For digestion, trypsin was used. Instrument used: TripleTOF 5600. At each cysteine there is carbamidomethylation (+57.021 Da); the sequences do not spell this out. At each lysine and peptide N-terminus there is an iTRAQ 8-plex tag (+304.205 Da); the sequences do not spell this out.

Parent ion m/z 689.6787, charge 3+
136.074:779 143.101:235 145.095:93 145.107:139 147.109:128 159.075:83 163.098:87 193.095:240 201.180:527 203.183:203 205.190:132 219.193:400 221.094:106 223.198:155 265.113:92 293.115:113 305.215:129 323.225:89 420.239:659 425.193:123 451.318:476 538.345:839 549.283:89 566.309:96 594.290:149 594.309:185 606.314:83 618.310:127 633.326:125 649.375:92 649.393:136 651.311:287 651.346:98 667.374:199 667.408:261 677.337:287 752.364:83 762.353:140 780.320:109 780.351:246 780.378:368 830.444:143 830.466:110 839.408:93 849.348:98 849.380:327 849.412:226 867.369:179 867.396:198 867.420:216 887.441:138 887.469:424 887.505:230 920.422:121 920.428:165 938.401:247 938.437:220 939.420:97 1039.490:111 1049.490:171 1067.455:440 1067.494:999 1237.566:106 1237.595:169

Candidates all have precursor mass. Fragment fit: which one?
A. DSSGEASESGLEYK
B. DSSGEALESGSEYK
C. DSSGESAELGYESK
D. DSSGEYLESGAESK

DSSGESAELGYESK (C).

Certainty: confident
Peaks accounted for: 136.074 -> imm. Y | 159.075 -> int. SA | 221.094 -> int. GY | 293.115 -> int. YE | 305.215 -> cleaved tag | 420.239 -> b1 | 451.318 -> y1 | 538.345 -> y2 | 566.309 -> a3 | 594.309 -> b3 | 633.326 -> b4-H2O | 649.375 -> y3-H2O | 762.353 -> b5-H2O | 780.378 -> b5 | 830.466 -> y4 | 839.408 -> a6 | 849.380 -> b6-H2O | 867.396 -> b6 | 887.469 -> y5 | 920.428 -> b7-H2O | 938.437 -> b7 | 1039.490 -> a8 | 1049.490 -> b8-H2O | 1067.494 -> b8 | 1237.595 -> b10